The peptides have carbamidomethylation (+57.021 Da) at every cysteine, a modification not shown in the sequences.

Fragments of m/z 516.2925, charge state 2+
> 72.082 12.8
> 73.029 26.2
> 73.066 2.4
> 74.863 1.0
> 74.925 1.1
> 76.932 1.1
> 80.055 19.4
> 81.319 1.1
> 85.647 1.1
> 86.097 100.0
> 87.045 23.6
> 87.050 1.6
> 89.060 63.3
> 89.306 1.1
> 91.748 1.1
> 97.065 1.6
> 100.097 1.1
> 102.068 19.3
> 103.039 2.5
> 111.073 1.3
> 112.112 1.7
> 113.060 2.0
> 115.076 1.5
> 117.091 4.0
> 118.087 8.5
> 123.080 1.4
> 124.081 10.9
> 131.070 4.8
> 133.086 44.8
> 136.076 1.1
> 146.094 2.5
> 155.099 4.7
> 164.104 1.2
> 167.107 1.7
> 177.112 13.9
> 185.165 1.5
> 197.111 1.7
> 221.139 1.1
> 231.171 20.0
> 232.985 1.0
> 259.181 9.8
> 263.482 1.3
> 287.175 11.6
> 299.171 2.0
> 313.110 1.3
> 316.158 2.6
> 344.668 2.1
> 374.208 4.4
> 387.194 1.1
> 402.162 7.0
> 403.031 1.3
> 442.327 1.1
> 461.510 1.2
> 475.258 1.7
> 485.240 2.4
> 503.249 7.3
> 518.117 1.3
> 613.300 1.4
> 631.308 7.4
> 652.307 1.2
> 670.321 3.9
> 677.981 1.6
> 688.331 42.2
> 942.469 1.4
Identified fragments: y1 (118.087); y2 (231.171); b2 (287.175); b3 (374.208); b4 (503.249); b5 (631.308); b6 (688.331); b4-18 (485.240); b5-18 (613.300); b6-18 (670.321); a1 (112.112); a2 (259.181); a4 (475.258); int(QGL) (299.171); int(SEQG) (402.162); Imm-V (72.082); Imm-L/I (86.097)
Peptide call: (+26)-IFSEQGLLV
Conf.: 90%
Calculated monoisotopic mass: 1030.5699 Da
Mass error: +0.5 ppm
Intensity explained: 46%
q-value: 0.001
Protein match: Slr2005 protein (slr2005, P73222)
Position in protein: 253-261
Measured neutral mass: 1030.570 Da

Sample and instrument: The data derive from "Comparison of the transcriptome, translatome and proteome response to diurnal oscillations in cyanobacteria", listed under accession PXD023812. In terms of species, the sample is from Synechocystis sp. PCC 6803 substr. GT-I. For digestion, trypsin was used. These are HCD spectra acquired on Q Exactive HF.